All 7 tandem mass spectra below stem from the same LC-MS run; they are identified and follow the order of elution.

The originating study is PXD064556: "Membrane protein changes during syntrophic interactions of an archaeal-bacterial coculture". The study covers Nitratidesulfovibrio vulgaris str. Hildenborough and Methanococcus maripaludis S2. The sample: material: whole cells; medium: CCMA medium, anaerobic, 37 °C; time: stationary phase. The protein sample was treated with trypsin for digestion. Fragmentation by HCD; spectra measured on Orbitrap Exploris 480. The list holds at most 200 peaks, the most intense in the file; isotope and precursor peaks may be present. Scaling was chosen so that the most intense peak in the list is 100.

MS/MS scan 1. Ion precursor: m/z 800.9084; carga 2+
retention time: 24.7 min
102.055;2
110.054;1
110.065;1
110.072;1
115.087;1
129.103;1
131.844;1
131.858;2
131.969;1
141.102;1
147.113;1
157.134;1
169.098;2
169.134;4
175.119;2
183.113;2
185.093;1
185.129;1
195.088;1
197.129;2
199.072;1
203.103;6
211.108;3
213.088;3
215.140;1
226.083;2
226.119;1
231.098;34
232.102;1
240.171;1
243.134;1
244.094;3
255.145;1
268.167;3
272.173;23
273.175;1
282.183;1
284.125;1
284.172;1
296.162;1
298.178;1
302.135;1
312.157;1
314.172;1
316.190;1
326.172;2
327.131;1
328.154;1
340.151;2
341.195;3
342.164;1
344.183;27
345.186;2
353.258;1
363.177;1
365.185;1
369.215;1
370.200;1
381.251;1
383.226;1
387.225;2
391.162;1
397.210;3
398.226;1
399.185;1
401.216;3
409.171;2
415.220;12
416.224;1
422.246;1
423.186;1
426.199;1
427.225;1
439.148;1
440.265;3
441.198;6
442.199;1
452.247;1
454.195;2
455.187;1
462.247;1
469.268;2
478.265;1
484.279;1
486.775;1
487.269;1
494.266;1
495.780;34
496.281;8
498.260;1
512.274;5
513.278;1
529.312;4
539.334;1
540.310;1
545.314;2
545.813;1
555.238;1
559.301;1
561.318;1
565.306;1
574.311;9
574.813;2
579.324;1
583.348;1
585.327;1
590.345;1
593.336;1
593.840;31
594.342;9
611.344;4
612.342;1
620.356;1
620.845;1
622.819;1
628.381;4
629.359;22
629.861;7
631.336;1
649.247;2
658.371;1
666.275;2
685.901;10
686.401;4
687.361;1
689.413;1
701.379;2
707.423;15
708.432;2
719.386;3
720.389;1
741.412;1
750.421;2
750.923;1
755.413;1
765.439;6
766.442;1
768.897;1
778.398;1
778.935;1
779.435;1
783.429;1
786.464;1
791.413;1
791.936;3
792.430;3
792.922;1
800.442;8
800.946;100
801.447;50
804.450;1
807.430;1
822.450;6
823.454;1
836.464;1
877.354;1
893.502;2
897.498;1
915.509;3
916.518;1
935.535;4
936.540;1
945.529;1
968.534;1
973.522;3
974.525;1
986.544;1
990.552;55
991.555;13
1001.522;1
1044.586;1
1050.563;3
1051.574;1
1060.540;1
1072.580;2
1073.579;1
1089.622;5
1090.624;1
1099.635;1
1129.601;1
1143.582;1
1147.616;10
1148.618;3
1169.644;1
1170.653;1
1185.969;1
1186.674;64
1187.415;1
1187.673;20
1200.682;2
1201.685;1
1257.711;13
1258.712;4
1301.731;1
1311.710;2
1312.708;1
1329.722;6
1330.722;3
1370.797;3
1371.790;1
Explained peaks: E immonium at 102.055 | H immonium at 110.072 | y1-H2O at 129.103 | y1 at 147.113 | a2 at 183.113 | b2 at 211.108 | y2 at 284.172 | a3 at 312.157 | b3 at 340.151 | y3 at 341.195 | a4 at 426.199 | y4 at 440.265 | b4 at 454.195 | y5 at 539.334 | y11-H2O(2+) at 565.306 | y11(2+) at 574.311 | y11(2+) M+1 at 574.813 | y12-NH3(2+) at 622.819 | y12(2+) at 631.336 | b6-NH3 at 649.247 | b6 at 666.275 | y7 at 707.423 | y7 M+1 at 708.432 | y8 at 822.450 | y8 M+1 at 823.454 | b8-NH3 at 877.354 | y9 at 935.535 | y9 M+1 at 936.540 | y10 at 1050.563 | y10 M+1 at 1051.574 | y11-H2O at 1129.601 | y11 at 1147.616 | y11 M+1 at 1148.618
Proposed sequence: [Gln->pyro-Glu]-QVENPDLDPAVVGHK
Assignment confidence: 0.90
Modifications: cyclisation to pyroglutamate on the N-terminus
Measured neutral mass: 1599.802 Da
Stretches of unproven order: Q1-V2, P9-A10

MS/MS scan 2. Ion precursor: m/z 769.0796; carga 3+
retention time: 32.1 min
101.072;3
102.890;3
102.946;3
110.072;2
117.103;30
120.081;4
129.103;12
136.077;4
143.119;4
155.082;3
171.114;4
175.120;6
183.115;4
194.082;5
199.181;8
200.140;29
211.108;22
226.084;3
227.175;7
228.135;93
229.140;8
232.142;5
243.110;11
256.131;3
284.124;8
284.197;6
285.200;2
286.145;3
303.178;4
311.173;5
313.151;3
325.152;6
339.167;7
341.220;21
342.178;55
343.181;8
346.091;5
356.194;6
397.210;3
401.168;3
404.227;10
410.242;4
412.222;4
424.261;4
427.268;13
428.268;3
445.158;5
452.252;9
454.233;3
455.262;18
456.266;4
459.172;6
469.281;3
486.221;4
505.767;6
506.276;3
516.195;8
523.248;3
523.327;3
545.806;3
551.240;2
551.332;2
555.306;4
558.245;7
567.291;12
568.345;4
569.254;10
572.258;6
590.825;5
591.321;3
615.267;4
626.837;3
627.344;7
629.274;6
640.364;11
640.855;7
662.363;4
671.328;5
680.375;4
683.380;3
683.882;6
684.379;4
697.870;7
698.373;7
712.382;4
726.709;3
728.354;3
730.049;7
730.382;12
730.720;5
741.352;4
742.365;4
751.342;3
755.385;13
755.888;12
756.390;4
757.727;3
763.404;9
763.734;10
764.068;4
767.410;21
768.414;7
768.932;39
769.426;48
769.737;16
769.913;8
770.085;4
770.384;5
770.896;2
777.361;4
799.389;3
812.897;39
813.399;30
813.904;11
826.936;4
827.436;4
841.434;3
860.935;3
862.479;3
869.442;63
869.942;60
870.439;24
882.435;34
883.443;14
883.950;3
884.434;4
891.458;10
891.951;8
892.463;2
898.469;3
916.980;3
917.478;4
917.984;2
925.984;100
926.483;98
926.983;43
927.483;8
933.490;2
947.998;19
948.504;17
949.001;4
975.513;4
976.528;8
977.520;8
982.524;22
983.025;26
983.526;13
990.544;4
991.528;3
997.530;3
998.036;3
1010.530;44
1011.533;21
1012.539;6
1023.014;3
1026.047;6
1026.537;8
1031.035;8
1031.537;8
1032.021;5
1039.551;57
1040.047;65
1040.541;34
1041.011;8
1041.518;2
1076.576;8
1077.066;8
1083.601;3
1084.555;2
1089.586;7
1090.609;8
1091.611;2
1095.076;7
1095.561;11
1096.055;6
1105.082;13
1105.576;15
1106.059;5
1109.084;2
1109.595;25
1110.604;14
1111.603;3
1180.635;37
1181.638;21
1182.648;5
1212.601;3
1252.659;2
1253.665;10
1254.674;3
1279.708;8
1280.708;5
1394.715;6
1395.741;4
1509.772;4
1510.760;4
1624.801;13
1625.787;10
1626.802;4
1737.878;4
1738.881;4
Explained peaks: Q immonium at 101.072 | Y immonium at 136.077 | internal VA-CO at 143.119 | internal VA at 171.114 | y1 at 175.120 | internal IL-CO at 199.181 | a2 at 200.140 | b2-NH3 at 211.108 | internal IL at 227.175 | b2 at 228.135 | b2 M+1 at 229.140 | y2 at 232.142 | internal QN at 243.110 | y3 at 303.178 | b3-NH3 at 325.152 | internal NIL at 341.220 | b3 at 342.178 | b3 M+1 at 343.181 | internal DDD at 346.091 | internal QNI at 356.194 | internal DDVA at 401.168 | y4 at 404.227 | a4 at 427.268 | a4 M+1 at 428.268 | internal DDDV at 445.158 | b4 at 455.262 | b4 M+1 at 456.266 | internal IDDD at 459.172 | internal QNIL at 469.281 | y9(2+) at 505.767 | y10(2+) at 555.306 | y5 at 567.291 | b5 at 568.345 | y11(2+) at 590.825 | y11(2+) M+1 at 591.321 | y12(2+) at 640.364 | y6-H2O at 662.363 | y6 at 680.375 | y13(2+) at 697.870 | y13(2+) M+1 at 698.373 | y14(2+) at 755.385 | y14(2+) M+1 at 755.888 | y14(2+) M+2 at 756.390 | p-NH3(3+) at 763.404 | p-NH3(3+) M+1 at 763.734 | p-NH3(3+) M+2 at 764.068 | y7 at 767.410 | y7 M+1 at 768.414 | y15(2+) at 812.897 | y15(2+) M+1 at 813.399 | y15(2+) M+2 at 813.904 | y16-NH3(2+) at 860.935 | y16(2+) at 869.442 | y16(2+) M+1 at 869.942 | y16(2+) M+2 at 870.439 | y8 at 882.435 | y8 M+1 at 883.443 | y17-H2O(2+) at 916.980 | y17-NH3(2+) at 917.478 | y17-NH3(2+) M+1 at 917.984 | y17(2+) at 925.984 | y17(2+) M+1 at 926.483 | y17(2+) M+2 at 926.983 | y17(2+) M+3 at 927.483 | y18(2+) at 982.524 | y18(2+) M+1 at 983.025 | y18(2+) M+2 at 983.526 | y9 at 1010.530 | y9 M+1 at 1011.533 | y9 M+2 at 1012.539 | y19-NH3(2+) at 1031.035 | y19-NH3(2+) M+1 at 1031.537 | y19(2+) at 1039.551 | y19(2+) M+1 at 1040.047 | y19(2+) M+2 at 1040.541 | y20-NH3(2+) at 1095.076 | y10 at 1109.595 | y10 M+1 at 1110.604 | y10 M+2 at 1111.603 | y11 at 1180.635 | y11 M+1 at 1181.638 | y11 M+2 at 1182.648 | y12 at 1279.708 | y12 M+1 at 1280.708 | y13 at 1394.715 | y14 at 1509.772 | y15 at 1624.801 | y16 at 1737.878 | y16 M+1 at 1738.881
Proposed sequence: VQNILIDDDVAVKDSLYTAGR
Assignment confidence: 0.99
Modifications: none
Measured neutral mass: 2304.217 Da
Stretches of unproven order: V1-Q2

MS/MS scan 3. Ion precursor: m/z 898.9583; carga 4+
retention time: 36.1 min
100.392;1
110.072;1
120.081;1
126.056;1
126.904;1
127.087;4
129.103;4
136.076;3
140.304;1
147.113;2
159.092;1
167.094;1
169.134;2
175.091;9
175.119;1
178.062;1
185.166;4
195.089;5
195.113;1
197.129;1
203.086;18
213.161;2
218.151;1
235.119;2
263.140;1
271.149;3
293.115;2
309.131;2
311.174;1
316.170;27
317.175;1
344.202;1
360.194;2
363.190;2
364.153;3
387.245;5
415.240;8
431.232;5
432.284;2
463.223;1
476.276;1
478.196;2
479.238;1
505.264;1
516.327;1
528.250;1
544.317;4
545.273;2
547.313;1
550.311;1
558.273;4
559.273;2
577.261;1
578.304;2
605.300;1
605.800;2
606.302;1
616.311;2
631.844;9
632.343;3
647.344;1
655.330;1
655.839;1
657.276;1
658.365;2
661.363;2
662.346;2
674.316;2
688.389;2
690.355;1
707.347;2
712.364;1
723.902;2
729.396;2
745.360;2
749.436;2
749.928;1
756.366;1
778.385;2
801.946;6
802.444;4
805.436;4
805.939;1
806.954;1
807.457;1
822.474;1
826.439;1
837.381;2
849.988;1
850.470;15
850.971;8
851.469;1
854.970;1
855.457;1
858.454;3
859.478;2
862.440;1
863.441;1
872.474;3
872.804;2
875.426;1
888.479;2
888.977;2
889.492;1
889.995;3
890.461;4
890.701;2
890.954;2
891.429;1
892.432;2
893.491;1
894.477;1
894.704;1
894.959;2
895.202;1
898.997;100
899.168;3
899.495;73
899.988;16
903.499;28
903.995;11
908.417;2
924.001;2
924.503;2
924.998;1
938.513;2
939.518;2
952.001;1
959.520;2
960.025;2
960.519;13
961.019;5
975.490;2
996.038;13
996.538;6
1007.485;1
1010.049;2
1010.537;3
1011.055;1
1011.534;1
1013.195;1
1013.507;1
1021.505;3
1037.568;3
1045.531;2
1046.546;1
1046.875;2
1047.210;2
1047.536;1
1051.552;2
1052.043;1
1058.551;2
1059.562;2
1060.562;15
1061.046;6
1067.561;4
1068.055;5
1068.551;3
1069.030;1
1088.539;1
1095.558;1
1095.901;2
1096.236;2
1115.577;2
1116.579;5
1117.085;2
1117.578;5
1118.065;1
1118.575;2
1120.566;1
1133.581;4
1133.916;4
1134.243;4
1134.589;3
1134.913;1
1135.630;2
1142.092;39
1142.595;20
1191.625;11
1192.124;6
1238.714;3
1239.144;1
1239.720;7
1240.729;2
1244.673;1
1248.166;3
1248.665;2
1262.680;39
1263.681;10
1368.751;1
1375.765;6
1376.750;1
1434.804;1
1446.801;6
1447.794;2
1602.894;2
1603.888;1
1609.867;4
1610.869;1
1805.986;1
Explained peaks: H immonium at 110.072 | F immonium at 120.081 | Y immonium at 136.076 | a2 at 167.094 | y1 at 175.119 | b2 at 195.089 | b3 at 309.131 | y13(3+) at 476.276 | y14(2+) at 749.436 | y15(2+) at 806.954 | y15(2+) M+1 at 807.457 | y16(2+) at 888.479 | y16(2+) M+1 at 888.977 | p-NH3(4+) at 894.704 | p-NH3(4+) M+1 at 894.959 | y17(2+) at 924.001 | y17(2+) M+1 at 924.503 | y17(2+) M+2 at 924.998 | y18(2+) at 959.520 | y18(2+) M+1 at 960.025 | y19(2+) at 1010.049 | y20-H2O(2+) at 1058.551 | y20(2+) at 1067.561 | y20(2+) M+1 at 1068.055 | y20(2+) M+2 at 1068.551 | y30(3+) at 1095.558 | y30(3+) M+1 at 1095.901 | y30(3+) M+2 at 1096.236 | y31(3+) at 1133.581 | y31(3+) M+1 at 1133.916 | y31(3+) M+2 at 1134.243
Proposed sequence: GHNFTLNADFDKVDTAAYDALVVPGGRAPEYIR
Assignment confidence: 0.90
Modifications: none
Measured neutral mass: 3591.804 Da
Stretches of unproven order: G1-H2, F4-V13, L21-I32

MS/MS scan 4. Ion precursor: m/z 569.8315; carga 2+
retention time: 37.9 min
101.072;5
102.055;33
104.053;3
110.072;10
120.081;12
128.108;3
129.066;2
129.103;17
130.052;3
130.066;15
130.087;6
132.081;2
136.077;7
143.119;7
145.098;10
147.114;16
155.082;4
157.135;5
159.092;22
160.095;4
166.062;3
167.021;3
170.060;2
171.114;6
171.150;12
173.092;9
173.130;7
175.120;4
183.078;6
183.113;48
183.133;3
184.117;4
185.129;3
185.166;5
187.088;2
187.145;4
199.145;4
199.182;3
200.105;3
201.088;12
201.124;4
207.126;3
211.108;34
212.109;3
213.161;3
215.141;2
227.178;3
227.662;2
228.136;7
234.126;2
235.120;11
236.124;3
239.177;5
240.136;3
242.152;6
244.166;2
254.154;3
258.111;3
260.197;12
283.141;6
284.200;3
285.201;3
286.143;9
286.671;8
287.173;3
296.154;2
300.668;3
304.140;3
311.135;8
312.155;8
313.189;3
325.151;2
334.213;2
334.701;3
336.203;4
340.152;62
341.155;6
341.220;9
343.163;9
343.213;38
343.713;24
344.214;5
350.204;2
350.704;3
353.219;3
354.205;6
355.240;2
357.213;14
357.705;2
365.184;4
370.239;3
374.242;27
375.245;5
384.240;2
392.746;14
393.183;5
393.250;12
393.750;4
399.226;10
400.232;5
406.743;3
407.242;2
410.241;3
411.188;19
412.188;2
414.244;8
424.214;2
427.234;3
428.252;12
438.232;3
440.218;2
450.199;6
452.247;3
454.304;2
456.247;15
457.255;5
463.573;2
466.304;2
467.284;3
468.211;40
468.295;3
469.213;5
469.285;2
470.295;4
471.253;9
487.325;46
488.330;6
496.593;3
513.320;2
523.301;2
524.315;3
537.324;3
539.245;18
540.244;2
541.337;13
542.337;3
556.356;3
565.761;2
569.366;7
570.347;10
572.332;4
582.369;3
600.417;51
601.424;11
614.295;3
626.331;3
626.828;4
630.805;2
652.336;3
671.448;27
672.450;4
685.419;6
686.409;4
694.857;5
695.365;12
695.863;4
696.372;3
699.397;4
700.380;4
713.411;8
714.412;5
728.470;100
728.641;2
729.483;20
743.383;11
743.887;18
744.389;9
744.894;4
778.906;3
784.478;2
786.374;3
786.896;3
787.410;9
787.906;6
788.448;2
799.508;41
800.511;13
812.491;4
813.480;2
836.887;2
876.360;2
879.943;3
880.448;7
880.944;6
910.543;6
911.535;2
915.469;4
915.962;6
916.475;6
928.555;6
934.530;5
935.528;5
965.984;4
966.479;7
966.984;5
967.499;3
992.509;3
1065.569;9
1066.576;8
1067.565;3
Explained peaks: Q immonium at 101.072 | E immonium at 102.055 | internal AG at 129.066 | y1-H2O at 129.103 | y1-NH3 at 130.087 | y1 at 147.114 | internal AL-CO at 157.135 | internal EA-CO at 173.092 | internal EA-H2O at 183.078 | a2 at 183.113 | a2 M+1 at 184.117 | internal AL at 185.129 | internal LL-CO at 199.182 | internal AGA at 200.105 | internal EA at 201.088 | b2 at 211.108 | internal LL at 227.178 | internal LN at 228.136 | internal GAL at 242.152 | internal EAG at 258.111 | y2 at 260.197 | a3 at 312.155 | internal AGAL at 313.189 | b3 at 340.152 | b3 M+1 at 341.155 | internal LLN at 341.220 | y3-NH3 at 357.213 | y3 at 374.242 | y3 M+1 at 375.245 | b4-H2O at 393.183 | b4 at 411.188 | b4 M+1 at 412.188 | a5 at 440.218 | b5-H2O at 450.199 | internal LLNL at 454.304 | b5 at 468.211 | b5 M+1 at 469.213 | y4-NH3 at 470.295 | y4 at 487.325 | y4 M+1 at 488.330 | b6 at 539.245 | b6 M+1 at 540.244 | b7 at 652.336 | y6 at 671.448 | y6 M+1 at 672.450 | y7 at 728.470 | y8 at 799.508 | y8 M+1 at 800.511 | y9-H2O at 910.543 | y9 at 928.555
Proposed sequence: [Gln->pyro-Glu]-QVEAGALLNLK
Assignment confidence: 0.99
Modifications: cyclisation to pyroglutamate on the N-terminus
Measured neutral mass: 1137.648 Da
Stretches of unproven order: Q1-V2

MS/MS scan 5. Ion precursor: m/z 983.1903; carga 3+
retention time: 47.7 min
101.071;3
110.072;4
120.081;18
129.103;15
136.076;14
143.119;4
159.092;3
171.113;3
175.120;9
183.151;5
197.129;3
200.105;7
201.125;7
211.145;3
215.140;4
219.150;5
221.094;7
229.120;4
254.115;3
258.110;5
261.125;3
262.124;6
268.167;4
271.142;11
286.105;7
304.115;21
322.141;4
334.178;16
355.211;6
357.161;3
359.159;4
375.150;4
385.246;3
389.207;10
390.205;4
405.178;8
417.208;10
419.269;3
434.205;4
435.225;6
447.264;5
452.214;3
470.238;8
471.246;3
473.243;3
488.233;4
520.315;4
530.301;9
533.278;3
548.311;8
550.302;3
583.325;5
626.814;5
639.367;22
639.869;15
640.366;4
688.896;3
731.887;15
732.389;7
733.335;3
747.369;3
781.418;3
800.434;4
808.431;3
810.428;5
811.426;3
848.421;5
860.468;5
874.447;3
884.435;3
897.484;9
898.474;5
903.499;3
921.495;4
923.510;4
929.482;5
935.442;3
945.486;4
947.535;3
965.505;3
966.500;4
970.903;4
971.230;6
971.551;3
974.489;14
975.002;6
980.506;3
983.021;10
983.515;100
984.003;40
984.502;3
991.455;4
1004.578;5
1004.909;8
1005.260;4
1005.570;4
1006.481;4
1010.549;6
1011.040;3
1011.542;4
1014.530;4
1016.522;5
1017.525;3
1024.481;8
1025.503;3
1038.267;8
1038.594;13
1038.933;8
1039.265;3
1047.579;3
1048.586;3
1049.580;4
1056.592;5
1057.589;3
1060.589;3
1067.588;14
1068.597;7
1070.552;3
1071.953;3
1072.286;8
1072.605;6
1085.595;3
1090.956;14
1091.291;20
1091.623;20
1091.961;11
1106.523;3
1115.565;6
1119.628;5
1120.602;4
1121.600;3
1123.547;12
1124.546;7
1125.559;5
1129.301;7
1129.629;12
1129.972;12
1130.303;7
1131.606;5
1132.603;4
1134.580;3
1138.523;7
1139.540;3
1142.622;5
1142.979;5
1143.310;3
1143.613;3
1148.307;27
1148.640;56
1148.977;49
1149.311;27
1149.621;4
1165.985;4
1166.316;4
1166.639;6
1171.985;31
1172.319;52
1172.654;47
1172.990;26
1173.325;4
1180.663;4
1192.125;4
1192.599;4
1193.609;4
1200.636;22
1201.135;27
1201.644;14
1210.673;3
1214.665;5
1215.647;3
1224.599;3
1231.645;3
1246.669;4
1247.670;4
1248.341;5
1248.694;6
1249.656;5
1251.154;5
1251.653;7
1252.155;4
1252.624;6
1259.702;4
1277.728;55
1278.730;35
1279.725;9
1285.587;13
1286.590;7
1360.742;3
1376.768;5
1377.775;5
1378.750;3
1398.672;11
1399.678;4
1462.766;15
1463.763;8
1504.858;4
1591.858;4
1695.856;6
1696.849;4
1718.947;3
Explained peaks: H immonium at 110.072 | y1-H2O at 129.103 | Y immonium at 136.076 | y2-NH3 at 201.125 | b2 at 221.094 | internal AVP at 268.167 | b3 at 334.178 | y3 at 355.211 | internal GLLT at 385.246 | a4 at 419.269 | b4 at 447.264 | y4 at 470.238 | a5 at 520.315 | b5-H2O at 530.301 | b5 at 548.311 | y5 at 583.325 | y12(2+) at 639.367 | y12(2+) M+1 at 639.869 | y12(2+) M+2 at 640.366 | y13(2+) at 688.896 | b7 at 808.431 | y8 at 897.484 | b8-H2O at 903.499 | y10-H2O at 1049.580 | y10 at 1067.588 | y10 M+1 at 1068.597 | y11 at 1180.663 | y23-NH3(2+) at 1192.125 | y23(2+) at 1200.636 | y23(2+) M+1 at 1201.135 | y23(2+) M+2 at 1201.644 | y24(2+) at 1251.154 | y24(2+) M+1 at 1251.653 | y24(2+) M+2 at 1252.155 | y12-H2O at 1259.702 | y12 at 1277.728 | y12 M+1 at 1278.730 | y12 M+2 at 1279.725 | y15 at 1504.858
Proposed sequence: YGLLTPYLGNTYSGAVPLGLSNILDHAK
Assignment confidence: 0.90
Modifications: none
Measured neutral mass: 2946.549 Da
Stretches of unproven order: Y1-G2, P6-Y7, L8-S13, G14-A15, G19-L20, S21-I23, H26-K28

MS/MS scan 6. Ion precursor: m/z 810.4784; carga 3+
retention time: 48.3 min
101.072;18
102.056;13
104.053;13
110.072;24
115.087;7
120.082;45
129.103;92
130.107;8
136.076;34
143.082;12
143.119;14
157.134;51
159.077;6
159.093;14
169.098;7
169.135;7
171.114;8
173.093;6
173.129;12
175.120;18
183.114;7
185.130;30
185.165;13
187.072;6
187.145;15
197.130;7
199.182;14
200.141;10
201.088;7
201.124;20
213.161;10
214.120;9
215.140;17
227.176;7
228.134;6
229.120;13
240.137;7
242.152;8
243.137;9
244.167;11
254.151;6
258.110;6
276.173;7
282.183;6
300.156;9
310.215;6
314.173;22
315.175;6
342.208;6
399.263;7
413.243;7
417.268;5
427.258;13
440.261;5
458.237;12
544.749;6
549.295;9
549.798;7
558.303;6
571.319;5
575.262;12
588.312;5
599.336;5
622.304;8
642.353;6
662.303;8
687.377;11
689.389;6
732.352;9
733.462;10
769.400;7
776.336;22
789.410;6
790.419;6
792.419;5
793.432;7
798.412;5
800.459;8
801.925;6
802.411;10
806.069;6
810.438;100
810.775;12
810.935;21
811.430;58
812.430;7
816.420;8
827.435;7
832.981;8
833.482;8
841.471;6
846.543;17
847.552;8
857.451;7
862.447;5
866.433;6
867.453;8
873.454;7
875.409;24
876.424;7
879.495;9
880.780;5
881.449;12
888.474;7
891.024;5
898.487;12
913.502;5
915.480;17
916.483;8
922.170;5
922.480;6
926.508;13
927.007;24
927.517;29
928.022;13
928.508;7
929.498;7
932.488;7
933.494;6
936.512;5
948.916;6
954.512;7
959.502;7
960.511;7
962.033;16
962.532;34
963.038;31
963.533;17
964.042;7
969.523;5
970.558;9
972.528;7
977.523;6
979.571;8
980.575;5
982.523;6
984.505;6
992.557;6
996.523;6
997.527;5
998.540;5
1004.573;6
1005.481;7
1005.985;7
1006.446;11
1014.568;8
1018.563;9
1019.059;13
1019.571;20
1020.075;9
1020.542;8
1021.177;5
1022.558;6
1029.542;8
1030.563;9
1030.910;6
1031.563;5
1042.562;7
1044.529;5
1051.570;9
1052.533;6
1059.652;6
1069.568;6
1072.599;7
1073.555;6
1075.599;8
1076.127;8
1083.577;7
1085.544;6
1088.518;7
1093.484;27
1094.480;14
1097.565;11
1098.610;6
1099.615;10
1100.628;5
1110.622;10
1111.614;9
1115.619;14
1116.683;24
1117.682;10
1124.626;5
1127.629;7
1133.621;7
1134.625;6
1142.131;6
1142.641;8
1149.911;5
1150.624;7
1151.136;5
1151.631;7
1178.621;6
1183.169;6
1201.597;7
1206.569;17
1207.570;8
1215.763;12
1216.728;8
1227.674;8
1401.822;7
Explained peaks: E immonium at 102.056 | F immonium at 120.082 | y1-H2O at 129.103 | y1-H2O M+1 at 130.107 | a2 at 173.129 | b2-H2O at 183.114 | b2 at 201.124 | y2 at 244.167 | b6-NH3(2+) at 300.156 | b9(2+) at 458.237 | b11-H2O(2+) at 549.295 | b11-H2O(2+) M+1 at 549.798 | b11(2+) at 558.303 | b12-NH3(2+) at 599.336 | b7 at 687.377 | y6 at 733.462 | b8-H2O at 798.412 | b8 at 816.420 | y7 at 846.543 | y7 M+1 at 847.552 | b9 at 915.480 | b9 M+1 at 916.483 | y9 at 1059.652 | b11-H2O at 1097.565 | b11 at 1115.619 | y10 at 1116.683 | y10 M+1 at 1117.682 | b22-NH3(2+) at 1133.621 | y11 at 1215.763 | y13 at 1401.822
Proposed sequence: ISKETGAEVISVVGNVITIFKPK
Assignment confidence: 0.90
Modifications: none
Measured neutral mass: 2428.413 Da
Stretches of unproven order: I1-S2, K3-A7, N15-V16, T18-K21, P22-K23

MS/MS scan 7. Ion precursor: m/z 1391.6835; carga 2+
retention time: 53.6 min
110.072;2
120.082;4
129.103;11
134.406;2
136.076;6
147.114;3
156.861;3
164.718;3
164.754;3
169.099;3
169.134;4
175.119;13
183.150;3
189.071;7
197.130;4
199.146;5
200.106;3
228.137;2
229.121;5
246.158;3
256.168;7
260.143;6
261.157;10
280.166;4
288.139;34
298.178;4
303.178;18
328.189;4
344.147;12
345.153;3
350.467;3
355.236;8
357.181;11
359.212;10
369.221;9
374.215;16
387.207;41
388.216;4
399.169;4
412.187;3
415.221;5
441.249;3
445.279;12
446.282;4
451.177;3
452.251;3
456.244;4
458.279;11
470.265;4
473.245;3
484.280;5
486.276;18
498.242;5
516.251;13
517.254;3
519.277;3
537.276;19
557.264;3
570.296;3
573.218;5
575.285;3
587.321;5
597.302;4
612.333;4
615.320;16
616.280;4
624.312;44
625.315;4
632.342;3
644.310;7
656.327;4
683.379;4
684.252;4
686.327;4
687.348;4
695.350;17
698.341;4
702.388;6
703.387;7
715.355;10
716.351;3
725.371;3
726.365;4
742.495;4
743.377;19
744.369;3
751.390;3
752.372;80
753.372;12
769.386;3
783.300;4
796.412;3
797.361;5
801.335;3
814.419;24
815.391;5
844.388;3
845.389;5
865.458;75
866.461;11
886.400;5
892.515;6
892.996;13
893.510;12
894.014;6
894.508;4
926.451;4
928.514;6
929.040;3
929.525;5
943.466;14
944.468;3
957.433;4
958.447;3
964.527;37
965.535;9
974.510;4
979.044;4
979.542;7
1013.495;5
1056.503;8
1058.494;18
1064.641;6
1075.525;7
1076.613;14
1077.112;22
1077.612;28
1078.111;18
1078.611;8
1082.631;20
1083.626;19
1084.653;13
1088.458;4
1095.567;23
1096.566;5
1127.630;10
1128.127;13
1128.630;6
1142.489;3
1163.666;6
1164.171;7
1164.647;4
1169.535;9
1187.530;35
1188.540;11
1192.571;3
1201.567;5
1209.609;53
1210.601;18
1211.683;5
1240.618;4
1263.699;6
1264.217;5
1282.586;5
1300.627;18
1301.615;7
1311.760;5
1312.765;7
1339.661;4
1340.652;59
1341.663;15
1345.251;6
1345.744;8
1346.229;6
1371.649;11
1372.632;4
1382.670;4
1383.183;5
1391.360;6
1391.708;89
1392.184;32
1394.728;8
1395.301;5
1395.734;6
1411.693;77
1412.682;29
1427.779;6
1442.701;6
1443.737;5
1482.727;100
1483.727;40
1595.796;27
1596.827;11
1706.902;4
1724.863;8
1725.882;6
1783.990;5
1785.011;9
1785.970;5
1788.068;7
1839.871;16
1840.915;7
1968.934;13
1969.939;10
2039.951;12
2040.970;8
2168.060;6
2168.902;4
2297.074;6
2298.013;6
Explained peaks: Y immonium at 136.076 | y1 at 175.119 | b2 at 189.071 | internal VV at 199.146 | internal QA at 200.106 | internal VE at 229.121 | y2 at 246.158 | internal GVV at 256.168 | a3 at 260.143 | b3 at 288.139 | y3 at 303.178 | internal VVE at 328.189 | internal GVVV at 355.236 | internal VEQ at 357.181 | a4 at 359.212 | y4 at 374.215 | b4 at 387.207 | a5 at 458.279 | b5 at 486.276 | y5 at 537.276 | a6 at 587.321 | b6-H2O at 597.302 | b6 at 615.320 | y6 at 624.312 | y6 M+1 at 625.315 | y7 at 695.350 | b7-H2O at 725.371 | b7-NH3 at 726.365 | b7 at 743.377 | y8 at 752.372 | y8 M+1 at 753.372 | b8-H2O at 796.412 | b8 at 814.419 | y9 at 865.458 | y9 M+1 at 866.461 | b9 at 943.466 | b9 M+1 at 944.468 | y10 at 964.527 | y10 M+1 at 965.535 | b10 at 1058.494 | y21-H2O(2+) at 1075.525 | y11 at 1095.567 | y11 M+1 at 1096.566 | b11-H2O at 1169.535 | b11 at 1187.530 | b11 M+1 at 1188.540 | y12-NH3 at 1192.571 | y12 at 1209.609 | b12-H2O at 1282.586 | b12 at 1300.627 | y13 at 1340.652 | y13 M+1 at 1341.663 | b13 at 1371.649 | p-H2O(2+) at 1382.670 | y14 at 1411.693 | b14 at 1442.701 | y15 at 1482.727 | y15 M+1 at 1483.727 | y16 at 1595.796 | y17 at 1724.863 | y18 at 1839.871 | y19 at 1968.934 | y19 M+1 at 1969.939 | y20 at 2039.951 | y20 M+1 at 2040.970 | y22 at 2297.074
Proposed sequence: MGVVVEQAEDEIAAMNMVLGASYAGAR
Assignment confidence: 0.90
Modifications: none
Measured neutral mass: 2781.352 Da
Stretches of unproven order: M1-G2